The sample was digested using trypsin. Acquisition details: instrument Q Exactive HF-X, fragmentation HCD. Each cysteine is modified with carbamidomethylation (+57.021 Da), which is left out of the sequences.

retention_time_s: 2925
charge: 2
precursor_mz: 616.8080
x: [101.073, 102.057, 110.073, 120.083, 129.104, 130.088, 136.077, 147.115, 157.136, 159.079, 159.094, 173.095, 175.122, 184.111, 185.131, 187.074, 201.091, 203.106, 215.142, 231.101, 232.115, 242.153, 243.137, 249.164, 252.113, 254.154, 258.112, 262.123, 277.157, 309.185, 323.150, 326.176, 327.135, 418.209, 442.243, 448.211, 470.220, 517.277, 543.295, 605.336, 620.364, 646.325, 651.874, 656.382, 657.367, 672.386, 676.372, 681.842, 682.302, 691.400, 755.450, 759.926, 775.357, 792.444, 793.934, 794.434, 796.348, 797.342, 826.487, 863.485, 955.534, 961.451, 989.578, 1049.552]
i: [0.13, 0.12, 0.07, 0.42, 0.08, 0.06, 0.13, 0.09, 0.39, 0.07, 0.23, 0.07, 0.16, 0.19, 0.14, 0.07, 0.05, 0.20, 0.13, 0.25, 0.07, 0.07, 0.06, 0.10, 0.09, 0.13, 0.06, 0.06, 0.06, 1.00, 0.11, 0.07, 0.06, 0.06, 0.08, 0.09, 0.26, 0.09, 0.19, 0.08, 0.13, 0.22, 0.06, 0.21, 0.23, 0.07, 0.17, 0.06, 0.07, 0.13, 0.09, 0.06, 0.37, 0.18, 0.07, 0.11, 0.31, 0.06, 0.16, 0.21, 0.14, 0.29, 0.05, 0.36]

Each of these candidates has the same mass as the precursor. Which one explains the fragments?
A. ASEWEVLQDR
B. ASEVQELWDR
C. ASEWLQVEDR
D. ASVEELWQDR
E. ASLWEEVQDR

Answer: E

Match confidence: 99%
Assignments: Imm-Q 101.073; Imm-E 102.057; b2 159.079; Imm-W 159.094; y1 175.122; b3-H2O 254.154; y3 418.209; y4 517.277; y5 646.325; y7 961.451
Probable second peptide in the scan: NHAFPDNVEAVLTGHTK, charge 3, m/z 617.32; its peaks: y1 147.115; b2 252.113; b3 323.150; b4 470.220; y5 543.295; y6 656.382; b6 682.302; y7 755.450; b7 796.348; y8 826.487; y9 955.534